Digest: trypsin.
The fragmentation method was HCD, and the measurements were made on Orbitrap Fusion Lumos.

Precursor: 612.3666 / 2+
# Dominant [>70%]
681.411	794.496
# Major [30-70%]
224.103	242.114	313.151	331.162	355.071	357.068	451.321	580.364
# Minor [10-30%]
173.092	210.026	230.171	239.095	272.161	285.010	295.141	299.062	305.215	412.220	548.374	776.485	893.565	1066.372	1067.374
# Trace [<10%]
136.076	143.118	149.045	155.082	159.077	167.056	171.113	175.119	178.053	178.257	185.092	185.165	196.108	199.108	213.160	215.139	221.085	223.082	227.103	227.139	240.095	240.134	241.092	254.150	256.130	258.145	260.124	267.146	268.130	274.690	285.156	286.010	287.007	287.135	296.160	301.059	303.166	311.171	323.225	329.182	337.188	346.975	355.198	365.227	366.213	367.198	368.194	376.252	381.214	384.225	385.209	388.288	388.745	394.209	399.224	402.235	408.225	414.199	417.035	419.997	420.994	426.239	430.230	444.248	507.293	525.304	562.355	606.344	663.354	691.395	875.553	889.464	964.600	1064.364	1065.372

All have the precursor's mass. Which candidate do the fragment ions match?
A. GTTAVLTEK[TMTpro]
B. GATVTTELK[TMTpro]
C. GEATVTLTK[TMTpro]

The answer is A.

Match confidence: 0.99
Peak assignments:
451.321	y1+
580.364	y2+
681.411	y3+
794.496	y4+
893.565	y5+
964.600	y6+
159.077	b2+
260.124	b3+
331.162	b4+
430.230	b5+
562.355	y2-H2O+
776.485	y4-H2O+
388.745	y4-H2O++
875.553	y5-H2O+
242.114	b3-H2O+
313.151	b4-H2O+
412.220	b5-H2O+
525.304	b6-H2O+
303.166	a4+
402.235	a5+
143.118	internal AV-CO
155.082	internal TA-H2O
171.113	internal AV
173.092	internal TA
185.165	internal VL-CO
213.160	internal VL
215.139	internal LT
254.150	internal TAV-H2O
272.161	internal TAV
305.215	tag ion